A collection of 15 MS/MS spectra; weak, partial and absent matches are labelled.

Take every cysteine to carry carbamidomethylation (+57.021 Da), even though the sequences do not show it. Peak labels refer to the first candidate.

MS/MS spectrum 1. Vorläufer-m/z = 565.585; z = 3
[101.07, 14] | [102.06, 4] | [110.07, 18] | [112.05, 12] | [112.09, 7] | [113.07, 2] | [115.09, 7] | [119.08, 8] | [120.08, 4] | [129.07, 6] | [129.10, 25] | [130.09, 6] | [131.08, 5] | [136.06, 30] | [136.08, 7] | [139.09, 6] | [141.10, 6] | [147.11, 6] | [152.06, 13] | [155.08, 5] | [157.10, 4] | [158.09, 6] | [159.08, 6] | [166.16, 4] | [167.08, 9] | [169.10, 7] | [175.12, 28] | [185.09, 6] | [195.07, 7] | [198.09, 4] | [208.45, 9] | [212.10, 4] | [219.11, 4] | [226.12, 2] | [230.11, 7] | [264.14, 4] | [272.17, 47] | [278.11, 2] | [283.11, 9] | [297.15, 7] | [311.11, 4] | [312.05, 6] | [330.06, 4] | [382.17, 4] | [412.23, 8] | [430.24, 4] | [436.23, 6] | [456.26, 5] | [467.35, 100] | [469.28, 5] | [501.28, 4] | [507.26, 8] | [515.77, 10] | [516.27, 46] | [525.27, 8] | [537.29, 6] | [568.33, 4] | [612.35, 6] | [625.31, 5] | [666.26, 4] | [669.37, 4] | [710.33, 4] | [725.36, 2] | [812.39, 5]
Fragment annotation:
175.12: y1 +R
436.23: y4 +GGF
537.29: y5 +T
725.36: y7 +ST
812.39: y8 +S
158.09: b3++ +RAS
501.28: b5 +SV
101.07: imm Q
112.09: imm R-NH3
120.08: imm F
Best hit: RASSVS[Phospho]SQSSTTGGFR
How sure: 45%
Alternatives: RASSVSS[Phospho]QSSTTGGFR 30%; RASSVSSQS[Phospho]STTGGFR 5%
Precursor neutral mass: 1693.733 Da

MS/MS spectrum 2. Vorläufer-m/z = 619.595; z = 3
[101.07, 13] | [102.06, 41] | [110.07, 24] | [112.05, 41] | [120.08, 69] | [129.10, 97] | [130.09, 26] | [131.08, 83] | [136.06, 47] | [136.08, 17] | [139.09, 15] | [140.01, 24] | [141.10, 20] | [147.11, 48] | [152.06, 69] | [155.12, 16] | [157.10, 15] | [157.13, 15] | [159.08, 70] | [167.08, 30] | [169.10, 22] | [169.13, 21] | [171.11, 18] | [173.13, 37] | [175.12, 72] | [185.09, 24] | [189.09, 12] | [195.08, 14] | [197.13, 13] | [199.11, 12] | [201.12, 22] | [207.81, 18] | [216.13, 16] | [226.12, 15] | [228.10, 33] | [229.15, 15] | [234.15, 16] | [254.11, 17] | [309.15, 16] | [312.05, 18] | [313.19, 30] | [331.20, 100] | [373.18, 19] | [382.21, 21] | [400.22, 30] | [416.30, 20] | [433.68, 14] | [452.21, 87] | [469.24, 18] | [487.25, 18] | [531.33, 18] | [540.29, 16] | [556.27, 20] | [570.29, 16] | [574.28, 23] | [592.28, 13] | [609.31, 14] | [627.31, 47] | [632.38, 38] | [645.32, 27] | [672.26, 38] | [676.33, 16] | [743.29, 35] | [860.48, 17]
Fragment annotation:
147.11: y1 +K
234.15: y2 +S
331.20: y3 +P
672.26: y6 +SSS[Phospho]
743.29: y7 +A
159.08: b2 +SA
129.10: y1-H2O
130.09: y1-NH3
216.13: y2-H2O
313.19: y3-H2O
157.10: y3-H2O++
400.22: y4-H3PO4
487.25: y5-H3PO4
574.28: y6-H3PO4
645.32: y7-H3PO4
228.10: b3-H3PO4
452.21: b9-H3PO4++
131.08: a2
167.08: int PS-H2O
173.13: int SL-CO
185.09: int PS
201.12: int SL
676.33: int PSKFES
102.06: imm E
120.08: imm F
Best hit: SAS[Phospho]PSKFESLASSS[Phospho]PSK
How sure: 65%
Alternatives: SASPSKFES[Phospho]LASSS[Phospho]PSK 25%; SASPS[Phospho]KFESLASSS[Phospho]PSK 5%
Precursor neutral mass: 1855.763 Da

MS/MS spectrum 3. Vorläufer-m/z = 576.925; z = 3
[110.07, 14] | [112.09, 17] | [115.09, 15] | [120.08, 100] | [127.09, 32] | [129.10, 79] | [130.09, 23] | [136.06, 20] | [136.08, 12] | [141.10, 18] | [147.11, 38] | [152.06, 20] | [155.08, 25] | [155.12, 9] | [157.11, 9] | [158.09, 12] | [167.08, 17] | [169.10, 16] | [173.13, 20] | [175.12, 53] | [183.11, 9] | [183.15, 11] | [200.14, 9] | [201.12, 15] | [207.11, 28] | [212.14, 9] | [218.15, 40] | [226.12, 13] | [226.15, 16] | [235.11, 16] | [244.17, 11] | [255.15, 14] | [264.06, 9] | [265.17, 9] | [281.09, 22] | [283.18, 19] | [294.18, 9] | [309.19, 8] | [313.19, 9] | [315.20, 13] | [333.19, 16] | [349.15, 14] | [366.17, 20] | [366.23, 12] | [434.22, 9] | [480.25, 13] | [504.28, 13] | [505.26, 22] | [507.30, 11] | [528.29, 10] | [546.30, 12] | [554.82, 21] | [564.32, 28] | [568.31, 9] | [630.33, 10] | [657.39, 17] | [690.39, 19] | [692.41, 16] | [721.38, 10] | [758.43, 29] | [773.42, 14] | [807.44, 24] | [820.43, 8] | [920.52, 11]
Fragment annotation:
175.12: y1 +R
434.22: y3 +MQ
505.26: y4 +A
157.11: y1-H2O
158.09: y1-NH3
169.10: b2-H2O
112.09: imm R-NH3
Best hit: SVDNLDVS[Phospho]GSGLAMQR
How sure: 30%
Alternatives: SVDNLDVSGS[Phospho]GLAMQR 20%; S[Phospho]VDNLDVSGSGLAMQR 10%
Precursor neutral mass: 1727.753 Da

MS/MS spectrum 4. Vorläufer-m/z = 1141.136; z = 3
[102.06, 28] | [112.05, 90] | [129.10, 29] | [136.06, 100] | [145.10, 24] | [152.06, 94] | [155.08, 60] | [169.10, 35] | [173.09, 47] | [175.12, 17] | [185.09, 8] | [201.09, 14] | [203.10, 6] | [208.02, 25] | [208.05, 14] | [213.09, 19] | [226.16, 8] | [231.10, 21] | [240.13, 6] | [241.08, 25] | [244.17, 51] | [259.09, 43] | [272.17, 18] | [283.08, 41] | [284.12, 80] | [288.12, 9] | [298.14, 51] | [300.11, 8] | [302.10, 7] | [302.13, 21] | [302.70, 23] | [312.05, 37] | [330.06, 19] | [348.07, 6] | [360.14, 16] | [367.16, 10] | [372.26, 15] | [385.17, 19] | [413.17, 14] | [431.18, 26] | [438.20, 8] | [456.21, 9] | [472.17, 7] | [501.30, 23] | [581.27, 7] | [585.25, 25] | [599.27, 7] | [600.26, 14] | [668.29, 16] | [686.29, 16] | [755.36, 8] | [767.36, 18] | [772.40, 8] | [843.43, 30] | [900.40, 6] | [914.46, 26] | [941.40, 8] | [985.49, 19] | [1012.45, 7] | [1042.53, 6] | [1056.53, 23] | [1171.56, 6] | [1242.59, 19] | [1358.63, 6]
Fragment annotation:
244.17: y2 +PK
372.26: y3 +K
501.30: y4 +E
941.40: y8
173.09: b2 +AT
302.13: b3 +E
431.18: b4 +E
599.27: b6 +PA
129.10: y1-H2O
226.16: y2-H2O
843.43: y8-H3PO4
914.46: y9-H3PO4
985.49: y10-H3PO4
1056.53: y11-H3PO4
1171.56: y12-H3PO4
1242.59: y13-H3PO4
155.08: b2-H2O
284.12: b3-H2O
413.17: b4-H2O
145.10: a2
288.12: int AES
298.14: int EPA
302.10: int DAD
360.14: int TEE
385.17: int PAES
456.21: int PAESA
585.25: int PAESAE
102.06: imm E
Best hit: ATEEPAESAETVDTM[Oxidation]DTTADADAAAASS[Phospho]DEKPK
How sure: 45%
Alternatives: ATEEPAESAETVDTM[Oxidation]DTTADADAAAAS[Phospho]SDEKPK 40%
Precursor neutral mass: 3420.386 Da

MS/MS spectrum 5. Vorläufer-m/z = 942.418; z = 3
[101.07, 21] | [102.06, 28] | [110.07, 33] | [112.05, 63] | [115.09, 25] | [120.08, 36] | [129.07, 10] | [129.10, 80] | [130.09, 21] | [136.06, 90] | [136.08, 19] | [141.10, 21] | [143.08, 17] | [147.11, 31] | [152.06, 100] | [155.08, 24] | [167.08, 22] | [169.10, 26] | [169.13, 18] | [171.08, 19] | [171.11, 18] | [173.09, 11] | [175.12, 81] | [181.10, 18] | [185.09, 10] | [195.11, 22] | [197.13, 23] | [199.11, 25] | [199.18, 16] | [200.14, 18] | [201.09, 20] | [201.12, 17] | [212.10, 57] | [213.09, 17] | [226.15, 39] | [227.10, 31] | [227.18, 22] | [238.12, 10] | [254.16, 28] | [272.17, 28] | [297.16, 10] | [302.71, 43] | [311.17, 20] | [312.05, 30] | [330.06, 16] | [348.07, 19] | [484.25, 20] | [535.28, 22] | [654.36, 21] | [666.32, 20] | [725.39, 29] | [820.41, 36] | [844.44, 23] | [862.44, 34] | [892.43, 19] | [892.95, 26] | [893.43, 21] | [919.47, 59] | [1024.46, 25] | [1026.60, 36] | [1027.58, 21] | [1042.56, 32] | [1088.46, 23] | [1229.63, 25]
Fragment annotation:
175.12: y1 +R
535.28: y5
666.32: y6 +M
862.44: y8 +PV
919.47: y9 +G
1229.63: y12 +PNV
820.41: y16++
254.16: b2 +RP
844.44: y8-H2O
1088.46: b11-H3PO4
101.07: imm Q
102.06: imm E
Best hit: RPSGGS[Phospho]MM[Oxidation]GQTPPESPNVGPVMGTTTR
How sure: 35%
Alternatives: RPS[Phospho]GGSMM[Oxidation]GQTPPESPNVGPVMGTTTR 25%; RPSGGSMM[Oxidation]GQT[Phospho]PPESPNVGPVMGTTTR 20%; RPSGGSM[Oxidation]MGQT[Phospho]PPESPNVGPVMGTTTR 10%
Precursor neutral mass: 2824.232 Da

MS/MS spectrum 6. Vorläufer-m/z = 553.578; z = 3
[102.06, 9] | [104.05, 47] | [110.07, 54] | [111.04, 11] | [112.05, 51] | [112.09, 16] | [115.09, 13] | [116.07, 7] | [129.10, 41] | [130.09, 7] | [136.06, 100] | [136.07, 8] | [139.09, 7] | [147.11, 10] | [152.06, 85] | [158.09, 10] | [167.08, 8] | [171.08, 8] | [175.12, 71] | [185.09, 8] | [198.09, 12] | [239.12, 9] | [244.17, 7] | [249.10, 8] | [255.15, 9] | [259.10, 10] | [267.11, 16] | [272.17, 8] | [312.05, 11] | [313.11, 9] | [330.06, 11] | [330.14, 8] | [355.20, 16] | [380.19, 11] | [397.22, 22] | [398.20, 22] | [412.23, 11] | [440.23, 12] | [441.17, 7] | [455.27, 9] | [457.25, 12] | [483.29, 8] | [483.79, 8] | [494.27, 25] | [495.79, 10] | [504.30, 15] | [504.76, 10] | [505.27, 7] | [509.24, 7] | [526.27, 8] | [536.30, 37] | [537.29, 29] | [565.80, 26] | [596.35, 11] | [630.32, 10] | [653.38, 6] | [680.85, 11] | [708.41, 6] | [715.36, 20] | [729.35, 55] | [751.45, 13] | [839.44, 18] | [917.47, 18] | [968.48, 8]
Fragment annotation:
175.12: y1 +R
917.47: y8
537.29: y9++ +R
565.80: y10++ +G
630.32: y11++ +E
680.85: y12++ +T
158.09: y1-NH3
715.36: y13-H3PO4++
412.23: int GRPT
440.23: int EGRP
102.06: imm E
104.05: imm M
112.09: imm R-NH3
Best hit: MS[Phospho]TEGRPTTSQVER
How sure: 90%
Alternatives: MST[Phospho]EGRPTTSQVER 10%
Mods: phosphorylation on S2 | Explained intensity: 25% | Precursor neutral mass: 1657.712 Da

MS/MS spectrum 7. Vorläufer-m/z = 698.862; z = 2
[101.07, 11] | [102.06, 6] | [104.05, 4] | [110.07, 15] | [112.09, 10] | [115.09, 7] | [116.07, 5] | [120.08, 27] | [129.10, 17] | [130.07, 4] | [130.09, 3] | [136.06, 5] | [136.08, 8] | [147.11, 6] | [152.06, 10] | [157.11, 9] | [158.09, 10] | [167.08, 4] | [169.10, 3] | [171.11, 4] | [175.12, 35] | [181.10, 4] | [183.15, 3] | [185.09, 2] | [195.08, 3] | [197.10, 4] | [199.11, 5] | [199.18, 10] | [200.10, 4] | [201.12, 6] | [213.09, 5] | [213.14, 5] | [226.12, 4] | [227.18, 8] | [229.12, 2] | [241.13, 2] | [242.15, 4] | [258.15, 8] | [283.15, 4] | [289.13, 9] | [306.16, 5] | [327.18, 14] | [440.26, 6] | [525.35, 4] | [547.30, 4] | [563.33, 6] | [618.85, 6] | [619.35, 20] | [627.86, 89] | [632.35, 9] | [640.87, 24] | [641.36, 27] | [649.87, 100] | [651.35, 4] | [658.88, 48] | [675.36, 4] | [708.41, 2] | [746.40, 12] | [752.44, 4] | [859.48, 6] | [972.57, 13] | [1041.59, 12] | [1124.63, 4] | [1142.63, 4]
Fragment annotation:
175.12: y1 +R
306.16: y2 +M
547.30: y4 +LQ
675.36: y5 +Q
746.40: y6 +A
859.48: y7 +I
972.57: y8 +L
258.15: b2 +RT
157.11: y1-H2O
158.09: y1-NH3
289.13: y2-NH3
1041.59: y9-H3PO4
1142.63: y10-H3PO4
241.13: b2-NH3
327.18: b3-H3PO4
440.26: b4-H3PO4
752.44: b7-H3PO4
1124.63: b10-H3PO4
649.87: precursor-H3PO4++
101.07: imm Q
104.05: imm M
112.09: imm R-NH3
Best hit: RTS[Phospho]LIAQLQMR
How sure: 99%
Mods: phosphorylation on S3 | Explained intensity: 40% | Precursor neutral mass: 1395.709 Da

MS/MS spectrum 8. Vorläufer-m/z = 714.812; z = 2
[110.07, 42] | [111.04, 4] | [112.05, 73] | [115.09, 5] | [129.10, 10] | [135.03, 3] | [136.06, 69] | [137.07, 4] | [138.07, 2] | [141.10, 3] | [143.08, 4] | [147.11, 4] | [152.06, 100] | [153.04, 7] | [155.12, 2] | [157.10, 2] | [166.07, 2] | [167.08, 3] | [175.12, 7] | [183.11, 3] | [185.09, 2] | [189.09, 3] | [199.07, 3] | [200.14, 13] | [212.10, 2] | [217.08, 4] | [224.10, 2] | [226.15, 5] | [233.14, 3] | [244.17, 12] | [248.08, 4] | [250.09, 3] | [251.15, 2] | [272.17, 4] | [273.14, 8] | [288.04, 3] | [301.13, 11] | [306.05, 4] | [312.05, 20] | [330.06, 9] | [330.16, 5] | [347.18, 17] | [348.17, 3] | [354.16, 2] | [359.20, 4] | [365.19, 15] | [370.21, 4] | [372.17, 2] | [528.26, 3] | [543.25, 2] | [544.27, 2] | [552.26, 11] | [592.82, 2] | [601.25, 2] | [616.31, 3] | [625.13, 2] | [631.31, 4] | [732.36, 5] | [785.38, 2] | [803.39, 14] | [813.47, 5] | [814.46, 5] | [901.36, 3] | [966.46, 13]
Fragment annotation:
147.11: y1 +K
244.17: y2 +P
901.36: y9
601.25: y11++ +HY
365.19: b3 +NIH
528.26: b4 +Y
129.10: y1-H2O
226.15: y2-H2O
370.21: y4-H3PO4
544.27: y6-H3PO4
631.31: y7-H3PO4
732.36: y8-H3PO4
803.39: y9-H3PO4
966.46: y10-H3PO4
552.26: y11-H3PO4++
347.18: b3-H2O
200.14: a2
372.17: int HYA
110.07: imm H
Best hit: NIHYATSSSGS[Phospho]PK
How sure: 85%
Alternatives: NIHYATSSS[Phospho]GSPK 5%
Mods: phosphorylation on S11 | Explained intensity: 31% | Precursor neutral mass: 1427.609 Da

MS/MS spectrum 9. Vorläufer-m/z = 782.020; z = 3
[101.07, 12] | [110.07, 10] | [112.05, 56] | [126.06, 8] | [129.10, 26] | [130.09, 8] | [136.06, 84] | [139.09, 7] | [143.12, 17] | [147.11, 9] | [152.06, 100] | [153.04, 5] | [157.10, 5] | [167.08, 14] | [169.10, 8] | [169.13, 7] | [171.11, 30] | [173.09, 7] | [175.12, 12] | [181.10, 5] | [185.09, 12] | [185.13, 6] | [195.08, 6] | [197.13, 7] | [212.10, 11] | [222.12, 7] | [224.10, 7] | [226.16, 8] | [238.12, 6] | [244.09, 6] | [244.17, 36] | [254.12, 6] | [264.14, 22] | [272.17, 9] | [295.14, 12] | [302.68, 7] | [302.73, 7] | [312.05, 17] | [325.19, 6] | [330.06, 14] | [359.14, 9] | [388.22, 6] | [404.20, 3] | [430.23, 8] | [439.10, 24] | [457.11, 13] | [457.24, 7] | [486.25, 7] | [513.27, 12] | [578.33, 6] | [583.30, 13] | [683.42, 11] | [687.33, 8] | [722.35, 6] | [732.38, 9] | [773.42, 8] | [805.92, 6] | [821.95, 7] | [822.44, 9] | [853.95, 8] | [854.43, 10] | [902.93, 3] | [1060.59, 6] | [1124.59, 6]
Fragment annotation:
147.11: y1 +K
687.33: y5
1124.59: y9
902.93: y15++
171.11: b2 +VA
129.10: y1-H2O
130.09: y1-NH3
404.20: y3-H2O
1060.59: y9-CH4SO
853.95: y15-H3PO4++
143.12: a2
244.17: a3
101.07: imm Q
110.07: imm H
Best hit: VATTS[Phospho]PPPHAT[Phospho]PVLQHQQM[Oxidation]K
How sure: 70%
Alternatives: VATT[Phospho]SPPPHAT[Phospho]PVLQHQQM[Oxidation]K 10%; VAT[Phospho]TSPPPHAT[Phospho]PVLQHQQM[Oxidation]K 5%
Precursor neutral mass: 2343.038 Da

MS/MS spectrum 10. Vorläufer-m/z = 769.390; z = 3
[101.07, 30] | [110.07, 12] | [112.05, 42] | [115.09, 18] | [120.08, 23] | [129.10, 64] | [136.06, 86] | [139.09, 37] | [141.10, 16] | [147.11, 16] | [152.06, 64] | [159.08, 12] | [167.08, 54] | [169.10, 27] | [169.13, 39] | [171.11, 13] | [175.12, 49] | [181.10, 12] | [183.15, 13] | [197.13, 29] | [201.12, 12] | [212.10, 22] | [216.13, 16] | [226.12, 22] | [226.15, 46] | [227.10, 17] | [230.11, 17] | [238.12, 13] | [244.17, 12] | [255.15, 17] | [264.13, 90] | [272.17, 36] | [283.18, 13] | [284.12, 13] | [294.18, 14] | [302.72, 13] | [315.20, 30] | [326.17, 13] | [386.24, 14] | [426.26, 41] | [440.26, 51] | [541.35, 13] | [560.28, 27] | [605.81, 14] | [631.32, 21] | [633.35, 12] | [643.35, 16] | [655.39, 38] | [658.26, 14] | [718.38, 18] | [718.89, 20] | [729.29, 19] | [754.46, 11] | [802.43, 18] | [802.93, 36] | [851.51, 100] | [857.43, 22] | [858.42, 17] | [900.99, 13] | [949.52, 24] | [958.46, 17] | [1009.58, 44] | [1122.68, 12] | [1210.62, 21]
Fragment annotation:
175.12: y1 +R
272.17: y2 +P
440.26: y4 +PA
655.39: y6 +SK
754.46: y7 +V
851.51: y8 +P
426.26: y8++
1009.58: y10 +GT
1122.68: y11 +L
658.26: b6
255.15: y2-NH3
560.28: b6-H3PO4
631.32: b7-H3PO4
958.46: b10-H3PO4
181.10: a2
283.18: int PGK
315.20: int VSK
101.07: imm Q
Best hit: [Gln->pyro-Glu]-QPS[Phospho]PGKAPETQLGTPVSKPAPR
How sure: 98%
Mods: cyclisation to pyroglutamate on the N-terminus and phosphorylation on S3 | Explained intensity: 33% | Precursor neutral mass: 2305.148 Da

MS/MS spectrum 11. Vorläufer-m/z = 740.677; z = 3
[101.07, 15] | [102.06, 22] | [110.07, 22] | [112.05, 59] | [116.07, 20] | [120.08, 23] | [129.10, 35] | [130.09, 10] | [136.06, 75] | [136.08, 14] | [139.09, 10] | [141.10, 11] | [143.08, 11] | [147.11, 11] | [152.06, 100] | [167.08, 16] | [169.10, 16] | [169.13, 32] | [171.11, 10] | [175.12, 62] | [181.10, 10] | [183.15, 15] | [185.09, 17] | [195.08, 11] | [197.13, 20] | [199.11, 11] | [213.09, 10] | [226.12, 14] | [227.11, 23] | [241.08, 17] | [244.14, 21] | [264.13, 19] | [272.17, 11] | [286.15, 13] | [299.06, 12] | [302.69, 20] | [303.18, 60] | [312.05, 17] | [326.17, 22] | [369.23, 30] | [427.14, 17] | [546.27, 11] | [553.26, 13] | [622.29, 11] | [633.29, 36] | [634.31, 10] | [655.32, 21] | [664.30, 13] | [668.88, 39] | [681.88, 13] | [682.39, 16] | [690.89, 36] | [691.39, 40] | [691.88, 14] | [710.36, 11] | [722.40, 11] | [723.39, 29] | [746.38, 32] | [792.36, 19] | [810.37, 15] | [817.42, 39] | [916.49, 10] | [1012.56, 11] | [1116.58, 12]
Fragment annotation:
175.12: y1 +R
303.18: y2 +Q
546.27: y4 +QD
633.29: y5 +S
746.38: y6 +I
817.42: y7 +A
916.49: y8 +V
1116.58: y10 +EA
286.15: y2-NH3
553.26: b6-H3PO4
810.37: b8-H3PO4
326.17: int PVE
101.07: imm Q
102.06: imm E
Best hit: TSS[Phospho]PPTEQPVEAVAISQDQR
How sure: 55%
Alternatives: TS[Phospho]SPPTEQPVEAVAISQDQR 25%; T[Phospho]SSPPTEQPVEAVAISQDQR 10%; TSSPPT[Phospho]EQPVEAVAISQDQR 10%
Precursor neutral mass: 2219.009 Da

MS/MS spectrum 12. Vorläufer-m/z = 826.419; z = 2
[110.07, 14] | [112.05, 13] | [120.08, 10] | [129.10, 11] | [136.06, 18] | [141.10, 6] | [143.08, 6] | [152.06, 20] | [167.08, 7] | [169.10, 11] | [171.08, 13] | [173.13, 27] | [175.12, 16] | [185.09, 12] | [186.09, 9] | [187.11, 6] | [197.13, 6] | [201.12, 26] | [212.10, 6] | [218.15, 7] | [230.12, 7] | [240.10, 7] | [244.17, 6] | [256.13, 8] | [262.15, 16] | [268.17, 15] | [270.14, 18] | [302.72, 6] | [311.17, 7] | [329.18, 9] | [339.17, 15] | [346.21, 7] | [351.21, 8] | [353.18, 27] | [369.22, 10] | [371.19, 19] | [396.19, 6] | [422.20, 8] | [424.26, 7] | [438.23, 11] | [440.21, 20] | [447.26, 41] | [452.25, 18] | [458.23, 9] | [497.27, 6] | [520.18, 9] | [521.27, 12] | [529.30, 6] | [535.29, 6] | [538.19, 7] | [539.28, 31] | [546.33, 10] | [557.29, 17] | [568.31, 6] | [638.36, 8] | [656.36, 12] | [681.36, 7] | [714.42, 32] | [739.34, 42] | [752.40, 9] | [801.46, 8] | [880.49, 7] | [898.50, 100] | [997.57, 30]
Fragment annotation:
218.15: y2 +AK
346.21: y3 +Q
447.26: y4 +T
546.33: y5 +V
714.42: y7 +PA
801.46: y8 +S
898.50: y9 +P
997.57: y10 +V
201.12: b2 +SL
129.10: y1-H2O
329.18: y3-NH3
529.30: y5-NH3
880.49: y9-H2O
270.14: b3-H3PO4
371.19: b4-H3PO4
458.23: b5-H3PO4
538.19: b5-H2O
557.29: b6-H3PO4
656.36: b7-H3PO4
173.13: a2
141.10: int PA-CO
167.08: int PS-H2O
169.10: int PA
185.09: int PS
187.11: int SV
197.13: int VP
212.10: int TQ-H2O
230.12: int TQ
256.13: int SPA
268.17: int PAV
353.18: int PSPA
369.22: int PAVT
452.25: int PSPAV
497.27: int PAVTQ
568.31: int PAVTQA
Best hit: SLS[Phospho]TSVVPSPAVTQAK
How sure: 50%
Alternatives: SLSTS[Phospho]VVPSPAVTQAK 35%; SLST[Phospho]SVVPSPAVTQAK 15%
Precursor neutral mass: 1650.823 Da

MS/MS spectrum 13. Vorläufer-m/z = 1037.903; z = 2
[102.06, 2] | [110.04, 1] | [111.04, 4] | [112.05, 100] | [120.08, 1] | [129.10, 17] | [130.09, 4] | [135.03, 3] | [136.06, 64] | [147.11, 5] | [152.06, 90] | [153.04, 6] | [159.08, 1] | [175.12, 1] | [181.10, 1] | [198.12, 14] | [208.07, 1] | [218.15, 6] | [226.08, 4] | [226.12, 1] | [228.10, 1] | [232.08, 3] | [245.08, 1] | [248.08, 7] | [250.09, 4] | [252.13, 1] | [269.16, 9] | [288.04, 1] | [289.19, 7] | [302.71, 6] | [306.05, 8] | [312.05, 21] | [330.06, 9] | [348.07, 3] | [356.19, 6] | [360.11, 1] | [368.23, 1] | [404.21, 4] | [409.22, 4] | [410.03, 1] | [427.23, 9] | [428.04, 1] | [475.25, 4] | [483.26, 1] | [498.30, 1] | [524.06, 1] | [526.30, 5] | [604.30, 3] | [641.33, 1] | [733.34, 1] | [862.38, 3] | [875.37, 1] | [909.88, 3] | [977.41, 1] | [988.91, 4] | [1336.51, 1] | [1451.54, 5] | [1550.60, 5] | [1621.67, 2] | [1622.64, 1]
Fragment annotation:
147.11: y1 +K
218.15: y2 +A
289.19: y3 +A
404.21: y4 +D
475.25: y5 +A
604.30: y6 +E
733.34: y7 +E
862.38: y8 +E
977.41: y9 +D
1336.51: y12 +EDD
1451.54: y13 +D
1550.60: y14 +V
875.37: y16++ +KA
159.08: b2 +SA
129.10: y1-H2O
130.09: y1-NH3
909.88: y17-H3PO4++
228.10: b3-H3PO4
356.19: b4-H3PO4
427.23: b5-H3PO4
526.30: b6-H3PO4
641.33: b7-H3PO4
988.91: precursor-H3PO4++
102.06: imm E
Best hit: SAS[Phospho]KAVDEDDDEEEADAAK
How sure: 95%
Alternatives: S[Phospho]ASKAVDEDDDEEEADAAK 5%
Mods: phosphorylation on S3 | Explained intensity: 21% | Precursor neutral mass: 2073.791 Da

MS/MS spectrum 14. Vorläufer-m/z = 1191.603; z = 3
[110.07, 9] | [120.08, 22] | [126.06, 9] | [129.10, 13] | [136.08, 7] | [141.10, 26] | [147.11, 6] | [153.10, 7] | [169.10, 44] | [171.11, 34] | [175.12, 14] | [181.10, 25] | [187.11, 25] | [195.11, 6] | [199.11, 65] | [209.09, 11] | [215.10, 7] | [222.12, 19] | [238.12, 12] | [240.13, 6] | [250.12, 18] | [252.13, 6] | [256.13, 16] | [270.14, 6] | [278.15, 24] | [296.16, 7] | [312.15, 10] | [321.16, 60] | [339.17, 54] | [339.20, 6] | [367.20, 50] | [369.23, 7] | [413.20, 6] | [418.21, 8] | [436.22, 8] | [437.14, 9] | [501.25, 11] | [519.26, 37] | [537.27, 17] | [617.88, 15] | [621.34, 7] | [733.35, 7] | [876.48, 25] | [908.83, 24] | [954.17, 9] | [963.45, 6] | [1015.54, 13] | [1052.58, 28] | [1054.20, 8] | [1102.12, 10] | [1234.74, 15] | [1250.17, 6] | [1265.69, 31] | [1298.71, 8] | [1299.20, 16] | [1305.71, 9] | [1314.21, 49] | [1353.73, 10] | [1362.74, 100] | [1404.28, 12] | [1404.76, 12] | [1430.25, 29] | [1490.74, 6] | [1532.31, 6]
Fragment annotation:
147.11: y1 +K
1234.74: y11
617.88: y11++
1052.58: y19++
1102.12: y20++ +V
1265.69: y23++ +PTE
1314.21: y24++ +P
1362.74: y25++ +P
215.10: b2 +DV
312.15: b3 +P
413.20: b4 +T
129.10: y1-H2O
1305.71: y24-NH3++
1353.73: y25-H2O++
1404.28: y26-H3PO4++
187.11: a2
238.12: int PAS-H2O
252.13: int TPA-H2O
256.13: int PAS
270.14: int TPA
278.15: int PTP-H2O
296.16: int PTP
367.20: int PTPA
437.14: int PAST[Phospho]
Best hit: DVPTPAST[Phospho]PPPTEVPETLVQSDNRPRPLVSPAK
How sure: 70%
Alternatives: DVPTPAS[Phospho]TPPPTEVPETLVQSDNRPRPLVSPAK 15%
Precursor neutral mass: 3571.787 Da

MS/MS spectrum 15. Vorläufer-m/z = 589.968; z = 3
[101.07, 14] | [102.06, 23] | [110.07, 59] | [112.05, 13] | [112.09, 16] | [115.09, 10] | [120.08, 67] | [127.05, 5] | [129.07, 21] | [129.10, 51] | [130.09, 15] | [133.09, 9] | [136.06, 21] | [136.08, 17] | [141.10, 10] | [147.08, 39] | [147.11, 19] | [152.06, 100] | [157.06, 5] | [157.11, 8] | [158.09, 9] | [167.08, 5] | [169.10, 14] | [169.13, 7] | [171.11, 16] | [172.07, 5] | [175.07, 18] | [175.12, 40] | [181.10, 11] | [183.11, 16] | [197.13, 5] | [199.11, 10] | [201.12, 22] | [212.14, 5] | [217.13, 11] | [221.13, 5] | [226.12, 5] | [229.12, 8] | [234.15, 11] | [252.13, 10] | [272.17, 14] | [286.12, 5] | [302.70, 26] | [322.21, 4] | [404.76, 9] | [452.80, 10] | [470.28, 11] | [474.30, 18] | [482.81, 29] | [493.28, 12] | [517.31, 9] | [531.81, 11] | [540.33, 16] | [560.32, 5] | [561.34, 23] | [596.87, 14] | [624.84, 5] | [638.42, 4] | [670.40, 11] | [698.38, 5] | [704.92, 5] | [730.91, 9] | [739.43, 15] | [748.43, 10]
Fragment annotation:
175.12: y1 +R
272.17: y2 +P
638.42: y5 +PIR
482.81: y8++ +IGR
540.33: y9++ +D
596.87: y10++ +I
670.40: y11++ +F
175.07: b2 +SS
157.11: y1-H2O
158.09: y1-NH3
474.30: y8-NH3++
531.81: y9-NH3++
704.92: y12-H3PO4++
748.43: y13-H3PO4++
157.06: b2-H2O
147.08: a2
112.09: imm R-NH3
120.08: imm F
Best hit: SSSS[Phospho]FIDIGRPIRPR
How sure: 85%
Alternatives: SSS[Phospho]SFIDIGRPIRPR 10%
Mods: phosphorylation on S4 | Explained intensity: 32% | Precursor neutral mass: 1766.882 Da

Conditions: Taxonomy: Neurospora crassa. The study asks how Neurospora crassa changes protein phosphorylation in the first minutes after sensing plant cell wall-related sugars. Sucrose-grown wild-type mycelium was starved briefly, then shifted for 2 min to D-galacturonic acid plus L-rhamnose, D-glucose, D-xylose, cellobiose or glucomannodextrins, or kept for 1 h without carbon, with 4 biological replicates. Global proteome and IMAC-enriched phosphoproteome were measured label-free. The protease here was trypsin. Source instrument: Q Exactive.